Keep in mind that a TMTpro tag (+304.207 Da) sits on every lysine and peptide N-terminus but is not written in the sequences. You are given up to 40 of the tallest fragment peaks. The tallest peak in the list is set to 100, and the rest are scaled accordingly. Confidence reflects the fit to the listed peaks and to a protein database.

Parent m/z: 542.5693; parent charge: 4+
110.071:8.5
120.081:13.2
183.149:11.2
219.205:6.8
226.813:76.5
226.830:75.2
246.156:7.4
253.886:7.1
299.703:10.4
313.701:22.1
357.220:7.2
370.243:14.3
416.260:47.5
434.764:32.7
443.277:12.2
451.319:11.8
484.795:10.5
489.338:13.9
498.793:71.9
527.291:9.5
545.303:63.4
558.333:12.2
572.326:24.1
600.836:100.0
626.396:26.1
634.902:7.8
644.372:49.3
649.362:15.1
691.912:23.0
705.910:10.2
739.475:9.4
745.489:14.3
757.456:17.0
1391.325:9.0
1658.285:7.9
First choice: LAHIEQFGPILVEGLAR - 0.99
Modifications: only the fixed ones; Calculated mass: 2166.2486 Da; Intensity explained: 65%; Cleavages seen: 13 of 16; Source protein: Type 2 DNA topoisomerase 6 subunit B (top6B, Q6MJB6); Location: 477-493; Precursor neutral mass: 2166.248 Da
Peak labels:
| m/z | ion |
|---|---|
| 110.071 | immonium H |
| 120.081 | immonium F |
| 246.156 | y2 |
| 313.701 | b3^2 |
| 370.243 | b4^2 |
| 416.260 | y4 |
| 434.764 | b5^2 |
| 489.338 | b2 |
| 498.793 | b6^2 |
| 527.291 | y5-18 |
| 545.303 | y5 |
| 572.326 | b7^2 |
| 600.836 | b8^2 |
| 626.396 | b3 |
| 644.372 | y6 |
| 649.362 | b9^2 |
| 705.910 | b10^2 |
| 739.475 | b4 |
| 757.456 | y7 |

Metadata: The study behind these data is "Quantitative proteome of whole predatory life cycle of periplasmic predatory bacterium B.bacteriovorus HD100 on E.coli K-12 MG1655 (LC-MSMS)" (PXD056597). The sample material stems from Bdellovibrio bacteriovorus HD100. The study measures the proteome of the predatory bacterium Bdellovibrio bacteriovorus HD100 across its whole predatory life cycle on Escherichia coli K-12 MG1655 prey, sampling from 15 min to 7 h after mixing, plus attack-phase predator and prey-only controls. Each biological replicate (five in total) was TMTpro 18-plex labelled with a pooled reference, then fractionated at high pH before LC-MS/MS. Conditions of this sample: strain: HD100 and K-12 MG1655; material: cell pellet; genotype: wild type; medium: Ca/HEPES buffer. Protease used: trypsin. Measured on Orbitrap Fusion Lumos.